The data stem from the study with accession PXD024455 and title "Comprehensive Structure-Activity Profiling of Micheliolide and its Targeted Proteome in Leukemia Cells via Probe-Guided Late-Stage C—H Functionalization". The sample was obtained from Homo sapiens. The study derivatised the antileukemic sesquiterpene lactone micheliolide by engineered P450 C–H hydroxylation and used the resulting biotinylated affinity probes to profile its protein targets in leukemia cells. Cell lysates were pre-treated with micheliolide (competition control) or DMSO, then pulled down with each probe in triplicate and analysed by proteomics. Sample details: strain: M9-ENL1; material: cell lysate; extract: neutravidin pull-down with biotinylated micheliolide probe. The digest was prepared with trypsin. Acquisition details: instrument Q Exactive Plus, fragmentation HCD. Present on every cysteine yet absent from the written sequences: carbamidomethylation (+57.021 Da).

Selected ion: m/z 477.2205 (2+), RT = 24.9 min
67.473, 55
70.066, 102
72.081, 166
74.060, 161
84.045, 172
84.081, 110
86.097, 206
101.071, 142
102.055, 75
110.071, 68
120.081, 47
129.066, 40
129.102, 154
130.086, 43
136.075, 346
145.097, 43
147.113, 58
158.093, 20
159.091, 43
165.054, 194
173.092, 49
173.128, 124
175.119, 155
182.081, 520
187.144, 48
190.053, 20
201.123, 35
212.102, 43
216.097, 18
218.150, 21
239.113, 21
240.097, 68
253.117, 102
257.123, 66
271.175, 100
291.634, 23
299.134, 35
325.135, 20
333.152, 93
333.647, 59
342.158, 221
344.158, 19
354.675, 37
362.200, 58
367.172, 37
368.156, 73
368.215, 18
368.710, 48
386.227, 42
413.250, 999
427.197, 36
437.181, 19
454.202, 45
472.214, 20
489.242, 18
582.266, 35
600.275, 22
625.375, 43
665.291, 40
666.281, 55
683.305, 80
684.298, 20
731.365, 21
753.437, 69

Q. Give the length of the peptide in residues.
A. Residues: 8.

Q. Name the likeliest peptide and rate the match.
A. QQQSQTAY - 0.99

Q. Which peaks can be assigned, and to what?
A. 182.081 y1 | 136.075 Imm-Y | 84.045 Imm-Q-17 | 74.060 Imm-T | 101.071 a1 | 253.117 y2 | 683.305 b6-18 | 368.156 b3-17 | 240.097 b2-17 | 257.123 b2 | 454.202 b4-18 | 367.172 b3-18 | 582.266 b5-18 | 600.275 b5 | 239.113 b2-18 | 684.298 b6-17 | 472.214 b4 | 344.158 int QQS

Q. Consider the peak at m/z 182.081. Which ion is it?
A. Assignment for m/z 182.081: y1, i.e. the last residue (Y), charge 1+.